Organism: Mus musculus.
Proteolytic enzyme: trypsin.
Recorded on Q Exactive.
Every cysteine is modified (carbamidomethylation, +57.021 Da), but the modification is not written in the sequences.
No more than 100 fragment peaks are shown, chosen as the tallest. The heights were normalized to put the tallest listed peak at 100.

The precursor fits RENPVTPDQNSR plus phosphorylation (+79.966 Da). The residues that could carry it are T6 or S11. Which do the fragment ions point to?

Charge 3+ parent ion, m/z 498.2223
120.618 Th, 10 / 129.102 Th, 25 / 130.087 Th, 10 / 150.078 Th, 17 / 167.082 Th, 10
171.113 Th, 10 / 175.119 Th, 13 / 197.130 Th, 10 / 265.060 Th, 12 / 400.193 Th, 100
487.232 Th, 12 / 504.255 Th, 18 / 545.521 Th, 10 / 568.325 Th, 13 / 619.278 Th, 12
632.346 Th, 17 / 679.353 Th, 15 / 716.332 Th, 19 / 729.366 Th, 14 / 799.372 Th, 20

Agreement with y4 at 504.255, y5 at 619.278 and y6 at 716.332 is found for T6 but not for S11. Answer: T6 (RENPVT(ph)PDQNSR).

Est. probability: 0.99
Ions assigned: 175.12: y1, 197.13: int(PV), 400.19: b3, 487.23: y4-NH3, 504.26: y4, 619.28: y5, 679.35: b6-H3PO4, 716.33: y6, 799.37: y7-H3PO4